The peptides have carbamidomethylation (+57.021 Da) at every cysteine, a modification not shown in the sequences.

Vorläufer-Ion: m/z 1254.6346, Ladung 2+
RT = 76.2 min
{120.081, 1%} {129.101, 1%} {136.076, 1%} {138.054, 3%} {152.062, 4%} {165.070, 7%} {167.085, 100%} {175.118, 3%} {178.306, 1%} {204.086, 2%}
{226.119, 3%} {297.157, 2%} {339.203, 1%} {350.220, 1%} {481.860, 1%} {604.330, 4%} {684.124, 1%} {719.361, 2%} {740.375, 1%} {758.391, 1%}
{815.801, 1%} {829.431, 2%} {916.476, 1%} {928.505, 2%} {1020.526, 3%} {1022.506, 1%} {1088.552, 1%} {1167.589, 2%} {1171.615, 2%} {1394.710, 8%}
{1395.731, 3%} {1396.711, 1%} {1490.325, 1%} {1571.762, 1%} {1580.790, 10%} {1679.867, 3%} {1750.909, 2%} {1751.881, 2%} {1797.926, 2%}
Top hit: APQIGGSFAVWGGLFSTIDCGLVR, 90%
PTMs: only the fixed ones
Chemical formula: C114H174N30O32S
Mass error: -3.4 ppm
Explained intensity: 27%
Protein: Mitochondrial import inner membrane translocase subunit Tim17-B (TIMM17B, O60830)
Position in protein: 59-82
Taxon: Homo sapiens
Measured neutral mass: 2507.255 Da
Ions assigned: 120.081 = immonium F | 175.118 = y1 | 297.157 = b3 | 339.203 = internal-PQI | 604.330 = y5 | 719.361 = y6 | 740.375 = b8-H2O | 758.391 = b8 | 829.431 = b9 | 916.476 = y8-NH3 | 928.505 = b10 | 1020.526 = y9 | 1167.589 = y10 | 1171.615 = b12 | 1394.710 = y13 | 1580.790 = y14 | 1679.867 = y15 | 1750.909 = y16

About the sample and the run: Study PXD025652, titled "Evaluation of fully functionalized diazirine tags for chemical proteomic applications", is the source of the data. Biological source: Homo sapiens. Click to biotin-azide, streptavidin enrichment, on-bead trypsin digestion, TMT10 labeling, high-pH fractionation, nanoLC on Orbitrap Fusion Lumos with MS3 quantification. Proteolytic enzyme: trypsin. The mass spectrometer used was Orbitrap Fusion Lumos, with HCD as the fragmentation method.